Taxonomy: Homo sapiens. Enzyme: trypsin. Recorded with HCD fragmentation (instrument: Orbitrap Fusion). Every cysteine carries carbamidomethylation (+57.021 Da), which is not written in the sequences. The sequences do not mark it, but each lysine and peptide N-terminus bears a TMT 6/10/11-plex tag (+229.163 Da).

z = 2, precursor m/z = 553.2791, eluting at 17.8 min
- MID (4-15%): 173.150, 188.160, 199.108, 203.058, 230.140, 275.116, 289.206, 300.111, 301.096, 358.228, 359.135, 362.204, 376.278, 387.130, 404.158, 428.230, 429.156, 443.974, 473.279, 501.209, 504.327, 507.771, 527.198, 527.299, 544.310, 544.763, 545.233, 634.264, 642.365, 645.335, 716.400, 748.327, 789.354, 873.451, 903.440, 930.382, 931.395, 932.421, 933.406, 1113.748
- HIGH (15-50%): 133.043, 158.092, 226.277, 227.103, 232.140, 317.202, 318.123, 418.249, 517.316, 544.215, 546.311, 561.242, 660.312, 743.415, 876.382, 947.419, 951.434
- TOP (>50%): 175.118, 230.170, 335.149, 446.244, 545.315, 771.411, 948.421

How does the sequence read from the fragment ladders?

Precursor record: m/z 553.2791 | charge 2+ | neutral mass 1104.544 Da.

The y ions, taken from the C-terminus, build up from water plus a proton (19.018):
y1 175.118: +156.100 = R
y2 335.149: +160.031 = C(+57.02)
y4 561.242: +226.093 = a gap, perhaps E + P
y5 660.312: +99.070 = V
y6 789.354: +129.042 = E
Delta mass, final y ion to intact peptide (MH+): 316.20 = S with the terminal +229.16

Reading the b ions from the N-terminus, with a proton (1.007) as the start:
b1 317.202: +316.195 = S with the terminal +229.16
b2 446.244: +129.042 = E
b3 545.315: +99.071 = V
b4 642.365: +97.050 = P
b5 771.411: +129.046 = E
Spacing between the final b ion and MH+ minus water: 316.13 = a gap, perhaps C(+57.02) + R

Assigned peptide SEVPECR, theoretical mass 1104.544 Da.

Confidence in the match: high, 99%
What each peak is:
  133.043 C(cam) immonium
  158.092 y1-NH3
  175.118 y1
  199.108 internal PE-CO
  227.103 internal PE
  230.170 whole tag
  289.206 a1
  317.202 b1
  318.123 y2-NH3
  335.149 y2
  387.130 internal PEC
  418.249 a2
  428.230 b2-H2O
  446.244 b2
  517.316 a3
  527.299 b3-H2O
  544.215 y4-NH3
  544.763 precursor-NH3^2
  545.315 b3
  561.242 y4
  642.365 b4
  660.312 y5
  743.415 a5
  771.411 b5
  789.354 y6